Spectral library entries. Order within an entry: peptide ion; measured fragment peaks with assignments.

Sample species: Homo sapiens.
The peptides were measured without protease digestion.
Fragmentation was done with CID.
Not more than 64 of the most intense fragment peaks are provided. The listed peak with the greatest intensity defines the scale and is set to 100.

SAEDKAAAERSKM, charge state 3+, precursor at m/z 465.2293
159.077	5.72 b2
223.108	6.85
323.164	3.81
361.190	4.21 y6 2+
391.698	29.49
403.149	6.53 b4
406.537	29.35
407.259	5.94
412.543	6.38 y11 3+
414.272	3.29
419.264	4.55
421.552	5.07
426.198	4.38
428.272	5.77
432.225	10.58 y8 2+
433.895	4.90
436.219	20.85 y12 3+
446.815	12.70
448.217	3.13
452.474	3.33
453.226	4.45
453.558	10.61
453.879	7.12
455.878	12.11
456.228	5.40
456.277	8.69
456.477	4.44
459.226	22.20 precursor-H2O 3+
459.896	7.18
459.977	4.18
479.260	10.24
489.305	3.13
494.563	5.08
496.272	26.00 y9 2+
497.285	4.46
515.259	5.13 b10 2+
521.292	4.33 y4
534.781	8.42
543.787	9.56
548.336	5.46
548.590	4.93
553.784	33.96 y10 2+
583.315	6.06
600.306	4.54
601.303	4.94
602.394	6.96
607.279	19.10
609.301	41.50 y11-H2O 2+
610.296	11.07
618.306	100.00 y11 2+
622.814	64.45 b12 2+
630.340	7.81
631.821	90.43
650.336	7.56 y5
653.827	11.55 y12 2+
654.330	11.83 y12 2+ isotope
662.343	5.00
673.319	5.23 b7
714.395	6.81
721.367	5.74 y6
731.440	7.73
737.530	3.26
863.445	7.86 y8
1043.680	4.51
Confidence: firm

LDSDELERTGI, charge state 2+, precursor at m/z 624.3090
176.165	7.79
183.444	8.44
195.150	9.89
197.388	9.00
222.542	9.41
290.171	21.98 y3
294.102	11.30
338.055	10.93
372.629	9.97
408.358	10.88
431.174	15.83 b4
446.273	79.05 y4
457.809	13.39
501.244	14.07 y9-H2O 2+
510.252	21.64 y9 2+
521.243	14.58 b9-H2O 2+
547.783	10.83
549.753	17.26 b10-H2O 2+
550.256	27.59 b10-NH3 2+
557.306	15.91 y5-H2O
558.759	39.09 b10 2+
560.216	23.27 b5
575.315	77.10 y5
581.350	12.37
581.788	24.84
582.360	31.01
583.270	23.03
583.518	18.18
588.027	15.50
602.285	11.85
606.297	18.15
606.807	19.57
614.815	34.55
615.302	100.00 precursor-H2O 2+
615.884	25.46
616.314	21.52
629.014	11.58
666.559	12.15
688.401	48.39 y6
699.994	27.10
700.107	13.54
700.331	17.94
700.661	15.37
754.349	25.95
754.682	31.88
781.168	10.99
817.434	20.74 y7
830.419	14.54
932.466	32.32 y8
958.439	40.21 b8
1019.495	46.53 y9
1059.485	18.70 b9
Confidence: firm

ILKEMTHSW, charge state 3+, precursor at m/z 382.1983
129.103	1.11
130.066	1.02
159.092	3.79 immonium W
188.071	1.97
199.181	7.65 a2
205.098	2.56 y1
227.175	4.72 b2
242.187	1.66 internal-LK
270.181	1.99
292.129	6.16 y2
339.651	1.26
366.863	3.60
370.524	1.07
376.195	17.59 precursor-H2O 3+
413.237	2.47
427.234	3.34 b7 2+
436.238	1.41
450.706	4.45 y7-H2O 2+
459.711	40.23 y7 2+
461.742	1.15 b8-H2O 2+
470.750	5.24 b8 2+
479.755	14.69
507.246	10.88 y8-H2O 2+
508.263	1.45
516.252	100.00 y8 2+
530.234	3.06 y4
627.292	1.53
790.325	2.46 y6
Confidence: firm

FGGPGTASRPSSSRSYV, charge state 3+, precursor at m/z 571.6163
205.093	12.73
232.132	3.51
234.120	6.60 a3
247.142	5.98
262.119	16.41 b3
273.158	7.81
276.649	4.06
286.155	3.97
290.113	3.51
317.185	14.21
336.155	28.78
358.212	17.92
384.228	6.24
388.196	6.26
402.239	45.41
407.203	4.23 b9-H2O 2+
416.204	12.67 b9 2+
433.642	3.81
443.268	24.60
457.245	4.17
458.235	14.40
469.279	18.43
469.899	3.97
478.577	38.62
481.219	6.09
484.580	94.38 y14 3+
487.292	98.44
491.580	16.19
497.585	62.26
499.229	13.73 b6-H2O
503.587	98.58 y15 3+
513.776	7.48
516.588	13.22
517.243	10.07 b6
519.681	4.29
522.785	8.50
545.031	4.61
548.291	3.56
553.932	9.45
554.275	6.73 y10-H2O 2+
554.338	41.31
559.608	8.01
560.271	10.63
562.745	13.56
563.288	54.69 y10 2+
565.613	29.32 precursor-H2O 3+
565.941	12.99 precursor-NH3 3+
598.804	81.40 y11 2+
649.326	33.76 y12 2+
669.328	6.38 y13-NH3 2+
677.837	33.47 y13 2+
717.360	15.93 y14-H2O 2+
717.863	16.53 y14-NH3 2+
726.365	77.05 y14 2+
745.865	9.03 y15-H2O 2+
754.878	74.17 y15 2+
774.377	11.52 y16-H2O 2+
774.881	12.51 y16-NH3 2+
783.388	100.00 y16 2+
788.371	6.79
798.887	6.04
806.363	24.68
880.395	8.61
882.427	9.79 y8
Confidence: firm

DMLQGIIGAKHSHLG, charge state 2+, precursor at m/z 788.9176
228.117	5.45
321.312	6.04
326.183	6.28 y3
341.733	6.32
352.651	6.49
413.215	14.15 y4
433.054	7.32
452.330	6.14
488.215	13.73 b4
525.682	6.21
528.210	19.06 b5-NH3
545.237	18.69 b5
550.273	26.76 y5
556.274	12.19
571.311	6.59
576.805	7.11
583.380	6.36
600.825	20.28 y12-NH3 2+
609.335	15.59 y12 2+
618.304	14.07
630.323	11.33 a6
641.293	7.24 b6-NH3
658.324	37.04 b6
665.870	13.11 y13 2+
666.377	14.21 y13 2+ isotope
678.361	24.54 y6
680.857	15.64
685.835	10.80
694.858	27.10 b13 2+
711.919	6.59
722.388	12.82 y14-H2O 2+
728.049	6.92
731.397	78.08 y14 2+
732.390	20.87 y7-NH3
737.401	17.77
742.880	14.94 b14-NH3 2+
749.411	27.56 y7
751.400	93.99 b14 2+
752.838	7.34
754.374	6.72 b7-NH3
764.906	14.61
771.411	32.76 b7
779.418	15.42
779.908	73.24 precursor-H2O 2+
780.388	41.70
786.538	7.23
806.426	70.95 y8
844.469	25.37
896.750	8.11
919.512	100.00 y9
998.232	7.50
1014.576	17.00 y10-H2O
1032.581	15.38 y10
1089.612	38.77 y11
1146.597	17.61 b11-H2O
1251.641	7.51 b12
1536.325	7.53
Confidence: firm